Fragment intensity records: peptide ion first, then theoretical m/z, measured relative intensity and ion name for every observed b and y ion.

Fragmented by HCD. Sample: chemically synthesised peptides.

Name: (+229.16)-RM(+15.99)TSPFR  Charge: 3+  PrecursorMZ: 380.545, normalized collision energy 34
	175.12; 71 <y1>
	193.64; 30 <b1++>
	210.12; 27 <y3++>
	253.64; 5 <y4++>
	267.16; 3 <b2++>
	317.68; 2 <b3++>
	322.19; 16 <y2>
	361.20; 26 <b4++>
	386.27; 3 <b1>
	409.72; 2 <b5++>
	419.24; 100 <y3>
	483.26; 6 <b6++>
	506.27; 79 <y4>
	607.32; 21 <y5>

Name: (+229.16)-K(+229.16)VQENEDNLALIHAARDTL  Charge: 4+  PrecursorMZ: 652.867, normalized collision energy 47
	132.10; 2 <y1>
	233.15; 1 <y2>
	294.22; 11 <b1++>
	343.75; 16 <b2++>
	392.21; 8 <y7++>
	407.78; 25 <b3++>
	472.30; 25 <b4++>
	504.28; 3 <y4>
	529.32; 29 <b5++>
	575.31; 11 <y5>
	587.43; 12 <b1>
	593.85; 24 <b6++>
	646.35; 30 <y6>
	651.36; 100 <b7++>
	686.50; 4 <b2>
	708.38; 64 <b8++>
	764.92; 5 <b9++>
	783.41; 24 <y7>
	800.44; 1 <b10++>
	814.56; 3 <b3>
	896.49; 7 <y8>
	943.60; 2 <b4>
	1009.58; 3 <y9>
	1057.64; 2 <b5>
	1080.62; 2 <y10>
	1301.71; 2 <b7>
	1415.75; 1 <b8>

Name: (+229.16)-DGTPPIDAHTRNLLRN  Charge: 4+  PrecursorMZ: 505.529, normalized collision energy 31
	133.06; 2 <y1>
	341.87; 1 <y8+++>
	345.20; 2 <b1>
	365.54; 3 <y9+++>
	402.22; 8 <b2>
	403.89; 1 <y10+++>
	443.76; 3 <y7++>
	473.93; 12 <y12+++>
	502.26; 5 <b12+++>
	503.27; 100 <b3>
	506.28; 76 <y13+++>
	512.29; 6 <y8++>
	547.81; 27 <y9++>
	600.32; 1 <b4>
	605.33; 58 <y10++>
	629.37; 2 <y5>
	661.87; 31 <y11++>
	710.39; 98 <y12++>
	758.92; 6 <y13++>

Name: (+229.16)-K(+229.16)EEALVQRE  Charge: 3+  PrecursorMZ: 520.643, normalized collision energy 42
	148.06; 9 <y1>
	294.22; 9 <b1++>
	304.16; 7 <y2>
	358.74; 18 <b2++>
	423.26; 57 <b3++>
	432.22; 8 <y3>
	458.78; 86 <b4++>
	515.32; 100 <b5++>
	531.29; 10 <y4>
	564.86; 28 <b6++>
	628.88; 17 <b7++>
	644.37; 10 <y5>
	715.41; 27 <y6>
	844.45; 15 <y7>
	916.55; 4 <b4>
	973.49; 7 <y8>
	1029.63; 6 <b5>

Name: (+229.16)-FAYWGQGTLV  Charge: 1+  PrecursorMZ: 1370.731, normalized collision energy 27
	377.24; 21 <b1>
	448.28; 38 <b2>
	611.34; 100 <b3>
	760.40; 15 <y7>
	797.42; 97 <b4>
	854.44; 42 <b5>
	982.50; 72 <b6>
	1039.52; 34 <b7>
	1140.57; 72 <b8>
	1253.65; 73 <b9>

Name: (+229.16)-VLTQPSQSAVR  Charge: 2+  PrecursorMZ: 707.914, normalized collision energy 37
	175.12; 66 <y1>
	274.19; 3 <y2>
	329.24; 100 <b1>
	345.22; 6 <y3>
	432.26; 6 <y4>
	442.32; 44 <b2>
	543.37; 31 <b3>
	560.32; 3 <y5>
	647.35; 6 <y6>
	671.43; 81 <b4>
	744.40; 59 <y7>
	855.51; 12 <b6>
	872.46; 19 <y8>
	973.51; 53 <y9>
	983.57; 6 <b7>
	1070.60; 9 <b8>
	1086.59; 81 <y10>
	1141.64; 9 <b9>
	1240.71; 16 <b10>

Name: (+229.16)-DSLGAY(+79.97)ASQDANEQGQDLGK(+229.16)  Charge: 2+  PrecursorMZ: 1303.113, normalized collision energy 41
	345.20; 100 <b1>
	376.28; 44 <y1>
	432.23; 89 <b2>
	433.30; 70 <y2>
	545.31; 41 <b3>
	546.38; 79 <y3>
	602.33; 73 <b4>
	661.41; 24 <y4>
	673.37; 65 <b5>
	789.47; 9 <y5>
	846.49; 30 <y6>
	916.40; 21 <b6>
	974.55; 6 <y7>
	987.44; 9 <b7>
	1103.59; 8 <y8>
	1288.67; 6 <y10>
	1317.56; 5 <b10>